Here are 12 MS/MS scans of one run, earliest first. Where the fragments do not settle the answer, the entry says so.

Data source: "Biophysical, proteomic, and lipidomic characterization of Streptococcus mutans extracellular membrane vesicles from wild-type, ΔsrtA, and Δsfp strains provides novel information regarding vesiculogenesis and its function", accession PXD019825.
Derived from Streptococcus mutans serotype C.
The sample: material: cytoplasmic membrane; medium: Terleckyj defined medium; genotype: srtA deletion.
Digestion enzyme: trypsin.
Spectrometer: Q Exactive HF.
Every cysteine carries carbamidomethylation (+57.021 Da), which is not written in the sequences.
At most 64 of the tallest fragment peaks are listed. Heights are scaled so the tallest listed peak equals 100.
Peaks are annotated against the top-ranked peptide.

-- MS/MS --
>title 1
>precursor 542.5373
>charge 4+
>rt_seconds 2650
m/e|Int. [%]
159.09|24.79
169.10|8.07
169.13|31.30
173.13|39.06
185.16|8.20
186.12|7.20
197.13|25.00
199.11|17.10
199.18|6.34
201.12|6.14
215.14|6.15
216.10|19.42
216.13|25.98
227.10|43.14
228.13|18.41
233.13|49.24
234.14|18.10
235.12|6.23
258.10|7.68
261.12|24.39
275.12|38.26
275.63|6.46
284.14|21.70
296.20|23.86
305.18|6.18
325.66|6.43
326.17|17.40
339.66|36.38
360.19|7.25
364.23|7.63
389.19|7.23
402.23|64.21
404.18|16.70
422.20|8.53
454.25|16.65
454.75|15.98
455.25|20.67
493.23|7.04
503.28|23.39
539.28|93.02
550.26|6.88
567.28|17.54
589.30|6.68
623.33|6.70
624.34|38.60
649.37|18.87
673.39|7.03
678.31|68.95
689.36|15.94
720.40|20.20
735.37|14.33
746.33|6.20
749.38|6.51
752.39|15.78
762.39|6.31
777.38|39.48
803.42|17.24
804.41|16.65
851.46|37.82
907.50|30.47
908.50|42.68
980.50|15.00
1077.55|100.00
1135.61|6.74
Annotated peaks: {"624.34": "y5", "752.39": "y6", "851.46": "y7", "980.50": "y8", "1077.55": "y9", "539.28": "y9²⁺", "275.12": "b2", "422.20": "b3", "493.23": "b4", "275.63": "b5²⁺", "678.31": "b6", "339.66": "b6²⁺", "777.38": "b7", "389.19": "b7²⁺", "735.37": "y6-NH3", "404.18": "b3-H2O", "749.38": "a7", "326.17": "internal VPE", "746.33": "internal PEVQYE"}
Interpretation: HHFAGQVITVPEVQYEGKK (confidence 0.99)
PTMs: none
Bonds covered: 11 of 18
From protein: Riboflavin biosynthesis protein (IGS65_002560, A0AAX1K3T6)

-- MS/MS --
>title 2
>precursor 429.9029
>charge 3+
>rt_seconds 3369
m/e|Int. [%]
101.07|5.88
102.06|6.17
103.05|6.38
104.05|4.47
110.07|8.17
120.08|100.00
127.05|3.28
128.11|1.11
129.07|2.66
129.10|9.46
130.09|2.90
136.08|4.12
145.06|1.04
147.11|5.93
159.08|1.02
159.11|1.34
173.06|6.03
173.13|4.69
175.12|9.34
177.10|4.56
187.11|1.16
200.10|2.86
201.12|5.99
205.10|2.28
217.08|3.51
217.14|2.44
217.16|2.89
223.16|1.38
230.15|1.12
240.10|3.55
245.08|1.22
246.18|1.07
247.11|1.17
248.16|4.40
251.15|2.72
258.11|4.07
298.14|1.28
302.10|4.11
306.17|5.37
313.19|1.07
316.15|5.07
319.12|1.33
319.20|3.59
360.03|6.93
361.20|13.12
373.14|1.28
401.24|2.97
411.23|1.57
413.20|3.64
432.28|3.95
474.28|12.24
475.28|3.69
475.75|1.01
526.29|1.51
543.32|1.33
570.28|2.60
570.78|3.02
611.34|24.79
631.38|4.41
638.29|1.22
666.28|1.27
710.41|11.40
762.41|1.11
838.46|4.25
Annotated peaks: {"147.11": "y1", "248.16": "y2", "319.20": "y3", "432.28": "y4", "631.38": "y6", "762.41": "y7", "201.12": "b2", "316.15": "b3", "526.29": "b5", "129.10": "y1-H2O", "130.09": "y1-NH3", "230.15": "y2-H2O", "543.32": "y5-NH3", "298.14": "b3-H2O", "173.13": "a2", "101.07": "Imm-Q", "104.05": "Imm-M"}
Interpretation: VTDIPMAQIATK (confidence 0.90)
PTMs: none
Bonds covered: 8 of 11
From protein: Carbamoyl phosphate synthase large chain (carB, Q8DUP3)
Likely also present: FGDEQVHIWR (3+, m/z 429.55): y1 175.12, b2 205.10, y2 361.20, y3 474.28, y4 611.34, y5 710.41, y6 838.46

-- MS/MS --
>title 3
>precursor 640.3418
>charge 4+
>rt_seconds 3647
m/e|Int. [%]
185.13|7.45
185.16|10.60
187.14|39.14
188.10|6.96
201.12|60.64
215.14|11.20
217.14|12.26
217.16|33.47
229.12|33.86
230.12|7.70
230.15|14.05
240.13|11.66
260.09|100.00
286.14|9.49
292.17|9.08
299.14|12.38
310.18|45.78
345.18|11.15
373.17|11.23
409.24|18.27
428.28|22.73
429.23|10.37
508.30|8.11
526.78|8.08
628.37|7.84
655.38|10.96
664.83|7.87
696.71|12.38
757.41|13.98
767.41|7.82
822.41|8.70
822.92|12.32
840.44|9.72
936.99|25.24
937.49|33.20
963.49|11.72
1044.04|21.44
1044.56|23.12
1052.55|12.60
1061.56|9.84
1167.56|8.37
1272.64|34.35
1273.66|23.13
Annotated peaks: {"310.18": "y2", "409.24": "y3", "655.38": "y5", "1061.56": "y8", "1272.64": "y10", "822.41": "y13²⁺", "936.99": "y15²⁺", "1044.04": "y17²⁺", "260.09": "b3", "373.17": "b4", "292.17": "y2-H2O", "1044.56": "y8-NH3", "345.18": "a4", "286.14": "internal GDL", "429.23": "internal DLVT", "937.49": "y15²⁺ 13C"}
Interpretation: SGDLVTITKNEKPNYKDFVVYK (confidence 0.90)
PTMs: none
Bonds covered: 10 of 21
From protein: Signal peptidase I (lepB, Q8DTX9)

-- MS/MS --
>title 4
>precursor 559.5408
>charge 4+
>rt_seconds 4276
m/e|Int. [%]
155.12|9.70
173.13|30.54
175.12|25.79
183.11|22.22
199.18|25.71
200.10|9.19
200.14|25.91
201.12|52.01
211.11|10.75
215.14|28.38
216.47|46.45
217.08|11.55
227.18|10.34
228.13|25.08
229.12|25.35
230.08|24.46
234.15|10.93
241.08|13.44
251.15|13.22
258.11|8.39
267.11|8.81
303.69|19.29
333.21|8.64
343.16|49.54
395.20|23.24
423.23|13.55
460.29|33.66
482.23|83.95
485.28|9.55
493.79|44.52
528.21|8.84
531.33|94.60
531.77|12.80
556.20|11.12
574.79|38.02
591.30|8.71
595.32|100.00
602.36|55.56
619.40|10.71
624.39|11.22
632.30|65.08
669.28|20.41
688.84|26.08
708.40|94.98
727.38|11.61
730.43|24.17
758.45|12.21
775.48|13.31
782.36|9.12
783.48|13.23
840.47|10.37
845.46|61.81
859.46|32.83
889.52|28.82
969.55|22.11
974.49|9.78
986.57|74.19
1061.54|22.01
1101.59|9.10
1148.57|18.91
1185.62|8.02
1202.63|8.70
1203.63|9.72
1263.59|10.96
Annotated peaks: {"175.12": "y1", "395.20": "y3", "482.23": "y4", "595.32": "y5", "708.40": "y6", "845.46": "y7", "423.23": "y7²⁺", "974.49": "y8", "1061.54": "y9", "1148.57": "y10", "574.79": "y10²⁺", "1263.59": "y11", "632.30": "y11²⁺", "688.84": "y12²⁺", "460.29": "b4", "531.33": "b5", "602.36": "b6", "730.43": "b7", "859.46": "b8", "173.13": "internal IS-CO", "183.11": "internal IS-H2O", "199.18": "internal LI-CO", "200.10": "internal AQ", "201.12": "internal IS", "217.08": "internal SE", "227.18": "internal LI", "229.12": "internal ID", "251.15": "internal HL", "267.11": "internal EH"}
Interpretation: KFLAAAQEIDSSEHLISGYR (confidence 0.99)
PTMs: none
Bonds covered: 15 of 19

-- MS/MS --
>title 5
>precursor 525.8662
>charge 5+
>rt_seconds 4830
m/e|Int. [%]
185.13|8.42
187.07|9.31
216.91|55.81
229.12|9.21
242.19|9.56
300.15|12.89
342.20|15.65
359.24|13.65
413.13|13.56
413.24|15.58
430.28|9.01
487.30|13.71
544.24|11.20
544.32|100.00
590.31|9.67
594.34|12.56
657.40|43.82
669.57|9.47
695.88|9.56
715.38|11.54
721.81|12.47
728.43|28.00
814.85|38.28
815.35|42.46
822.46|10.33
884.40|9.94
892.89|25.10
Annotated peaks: {"359.24": "y3", "487.30": "y4", "544.32": "y5", "657.40": "y6", "728.43": "y7", "187.07": "b2", "814.85": "b15²⁺", "892.89": "b17²⁺", "185.13": "internal IA", "229.12": "internal DL", "815.35": "b15²⁺ 13C"}
Interpretation: ADGDLHVDSHHTVEDVGIALGQALR (confidence 0.90)
PTMs: none
Bonds covered: 8 of 24
From protein: Imidazoleglycerol-phosphate dehydratase (hisB, Q8DTQ9)

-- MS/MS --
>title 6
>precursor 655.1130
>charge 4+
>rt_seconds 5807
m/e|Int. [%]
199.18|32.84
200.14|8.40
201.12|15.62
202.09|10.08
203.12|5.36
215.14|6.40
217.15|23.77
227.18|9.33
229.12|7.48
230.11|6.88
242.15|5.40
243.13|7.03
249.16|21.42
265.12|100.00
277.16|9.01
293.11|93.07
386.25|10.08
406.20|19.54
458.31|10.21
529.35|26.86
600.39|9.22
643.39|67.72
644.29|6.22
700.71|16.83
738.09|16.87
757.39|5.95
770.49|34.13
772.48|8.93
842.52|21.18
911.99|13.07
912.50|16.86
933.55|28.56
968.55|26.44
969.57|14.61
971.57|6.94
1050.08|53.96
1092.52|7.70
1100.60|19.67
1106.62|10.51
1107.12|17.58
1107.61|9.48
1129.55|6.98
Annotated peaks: {"458.31": "y4", "529.35": "y5", "643.39": "y6", "842.52": "y8", "971.57": "y9", "1100.60": "y10", "968.55": "y17²⁺", "1050.08": "y18²⁺", "1106.62": "y19²⁺", "738.09": "y19³⁺", "293.11": "b2", "406.20": "b3", "265.12": "a2", "199.18": "internal IL-CO", "200.14": "internal AK", "215.14": "internal EI-CO", "227.18": "internal IL", "243.13": "internal EI", "249.16": "internal LY-CO", "277.16": "internal LY", "1107.12": "y19²⁺ 13C"}
Interpretation: YEILYIIRPNIEEEAKNALVAR (confidence 0.90)
PTMs: none
Bonds covered: 10 of 21
From protein: Small ribosomal subunit protein bS6 (rpsF, Q8DSD7)

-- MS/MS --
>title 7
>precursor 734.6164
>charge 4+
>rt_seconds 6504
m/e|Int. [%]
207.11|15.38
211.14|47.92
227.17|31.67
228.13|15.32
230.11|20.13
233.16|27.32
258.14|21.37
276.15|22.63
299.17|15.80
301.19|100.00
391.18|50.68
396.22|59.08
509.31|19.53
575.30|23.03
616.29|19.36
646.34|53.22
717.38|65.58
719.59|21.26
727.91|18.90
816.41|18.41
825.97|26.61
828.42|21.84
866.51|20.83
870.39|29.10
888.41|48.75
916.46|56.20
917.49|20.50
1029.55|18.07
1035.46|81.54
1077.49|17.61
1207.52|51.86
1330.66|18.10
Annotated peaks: {"276.15": "y2", "391.18": "y3", "575.30": "y5", "646.34": "y6", "717.38": "y7", "916.46": "y9", "1029.55": "y10", "888.41": "b8", "1035.46": "b9", "1330.66": "b25²⁺", "258.14": "y2-H2O", "828.42": "y8-NH3", "870.39": "b8-H2O", "616.29": "b11-H2O²⁺", "230.11": "internal TQ"}
Interpretation: EREETVGSFITVTQEEALAQAAAIDEK (confidence 0.90)
PTMs: none
Bonds covered: 9 of 26
From protein: Glutamyl-tRNA(Gln) amidotransferase subunit A (gatA, Q8DSG5)

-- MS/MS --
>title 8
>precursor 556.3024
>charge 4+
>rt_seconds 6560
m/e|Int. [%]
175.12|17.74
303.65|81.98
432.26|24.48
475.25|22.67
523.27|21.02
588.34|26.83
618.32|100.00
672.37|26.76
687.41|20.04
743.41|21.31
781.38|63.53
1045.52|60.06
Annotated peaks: {"175.12": "y1", "432.26": "y4", "618.32": "y6", "781.38": "y7"}
Interpretation: VAPPFKEAFVEIIYGEGISR (confidence 0.60)

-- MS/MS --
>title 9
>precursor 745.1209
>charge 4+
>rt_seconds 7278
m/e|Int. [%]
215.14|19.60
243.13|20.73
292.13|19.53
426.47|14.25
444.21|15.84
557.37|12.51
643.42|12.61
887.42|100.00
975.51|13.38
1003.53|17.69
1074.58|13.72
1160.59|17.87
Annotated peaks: {"643.42": "y6", "1003.53": "y10", "1074.58": "y11", "292.13": "b3"}
Interpretation: GAYVTYETDSDFNTILLASGSEVNLAVK (confidence 0.60)

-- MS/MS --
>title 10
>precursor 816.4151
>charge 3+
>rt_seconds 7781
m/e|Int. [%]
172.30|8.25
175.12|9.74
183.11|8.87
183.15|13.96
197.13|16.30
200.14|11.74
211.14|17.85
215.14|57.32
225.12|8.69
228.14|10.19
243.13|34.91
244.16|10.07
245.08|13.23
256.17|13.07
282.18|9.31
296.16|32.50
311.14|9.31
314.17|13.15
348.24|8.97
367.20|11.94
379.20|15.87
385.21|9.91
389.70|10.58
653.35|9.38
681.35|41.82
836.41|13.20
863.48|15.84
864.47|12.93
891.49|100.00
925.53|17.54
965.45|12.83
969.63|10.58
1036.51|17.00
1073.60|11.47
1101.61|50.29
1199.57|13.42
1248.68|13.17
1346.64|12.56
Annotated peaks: {"379.20": "y3", "836.41": "y8", "965.45": "y9", "1036.51": "y10", "1199.57": "y11", "1346.64": "y12", "681.35": "b6", "389.70": "b7²⁺", "891.49": "b8", "1101.61": "b10", "1248.68": "b11", "863.48": "a8", "183.15": "internal PL-CO", "197.13": "internal VP", "211.14": "internal PL", "245.08": "internal ED", "311.14": "internal FY"}
Interpretation: [Gln->pyro-Glu]-QRAWGVPLPIFYAEDGTAIMTK (confidence 0.90)
PTMs: cyclisation to pyroglutamate on the N-terminus
Bonds covered: 9 of 21
From protein: Isoleucine--tRNA ligase (ileS, Q8DVD3)

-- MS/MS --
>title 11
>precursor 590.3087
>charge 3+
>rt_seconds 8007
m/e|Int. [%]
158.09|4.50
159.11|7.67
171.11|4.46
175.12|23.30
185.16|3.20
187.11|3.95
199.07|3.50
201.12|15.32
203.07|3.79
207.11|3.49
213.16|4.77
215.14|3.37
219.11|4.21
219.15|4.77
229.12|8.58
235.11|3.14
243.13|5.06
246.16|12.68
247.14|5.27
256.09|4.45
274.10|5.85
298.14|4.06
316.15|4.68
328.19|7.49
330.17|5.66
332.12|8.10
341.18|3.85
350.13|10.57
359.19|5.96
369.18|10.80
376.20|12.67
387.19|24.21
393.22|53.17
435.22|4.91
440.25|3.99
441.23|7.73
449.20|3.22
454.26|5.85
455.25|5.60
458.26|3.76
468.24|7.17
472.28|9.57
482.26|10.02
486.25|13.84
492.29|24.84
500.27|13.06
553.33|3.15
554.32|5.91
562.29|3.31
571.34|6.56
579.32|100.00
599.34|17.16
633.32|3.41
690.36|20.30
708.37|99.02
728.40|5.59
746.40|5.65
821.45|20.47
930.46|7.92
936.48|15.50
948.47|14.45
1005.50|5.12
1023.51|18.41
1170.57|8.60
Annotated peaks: {"175.12": "y1", "246.16": "y2", "393.22": "y3", "492.29": "y4", "579.32": "y5", "708.37": "y6", "821.45": "y7", "936.48": "y8", "1023.51": "y9", "1170.57": "y10", "171.11": "b2", "387.19": "b4", "500.27": "b5", "599.34": "b6", "746.40": "b7", "948.47": "b9", "158.09": "y1-NH3", "376.20": "y3-NH3", "562.29": "y5-NH3", "690.36": "y6-H2O", "1005.50": "y9-H2O", "369.18": "b4-H2O", "482.26": "b5-H2O", "728.40": "b7-H2O", "930.46": "b9-H2O", "359.19": "a4", "472.28": "a5", "571.34": "a6", "159.11": "internal SV-CO", "185.16": "internal LV-CO", "187.11": "internal SV", "201.12": "internal DL-CO", "203.07": "internal SD", "207.11": "internal FS-CO", "213.16": "internal LV", "215.14": "internal IE-CO", "219.11": "internal FA", "219.15": "internal VF-CO", "229.12": "internal DL", "235.11": "internal FS", "243.13": "internal IE", "247.14": "internal VF", "256.09": "internal GTD-H2O", "274.10": "internal GTD", "298.14": "internal SDI-H2O", "316.15": "internal SDI", "328.19": "internal DLV", "330.17": "internal TDL", "332.12": "internal FSD-H2O", "350.13": "internal FSD", "449.20": "internal VFSD"}
Interpretation: LGTDLVFSDIESVFAR (confidence 0.99)
PTMs: none
Bonds covered: 13 of 15
From protein: Phenylalanine--tRNA ligase beta subunit (pheT, Q8CWX2)

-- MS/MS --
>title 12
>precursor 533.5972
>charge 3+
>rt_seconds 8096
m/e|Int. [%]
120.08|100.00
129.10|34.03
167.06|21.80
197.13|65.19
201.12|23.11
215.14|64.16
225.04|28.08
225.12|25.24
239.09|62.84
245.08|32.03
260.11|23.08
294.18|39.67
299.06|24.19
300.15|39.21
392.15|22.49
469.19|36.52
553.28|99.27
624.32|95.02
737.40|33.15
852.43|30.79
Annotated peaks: {"294.18": "y2", "553.28": "y4", "624.32": "y5", "737.40": "y6", "852.43": "y7", "129.10": "y1-H2O", "225.12": "b2-H2O", "469.19": "b4-H2O", "215.14": "a2", "245.08": "internal ED", "260.11": "internal MQ", "300.15": "internal DLA", "392.15": "internal EDF", "120.08": "Imm-F"}
Interpretation: EIEDFIDLAMQFK (confidence 0.90)
PTMs: none
Bonds covered: 5 of 12
From protein: Ornithine carbamoyltransferase (argF, Q8DVC9)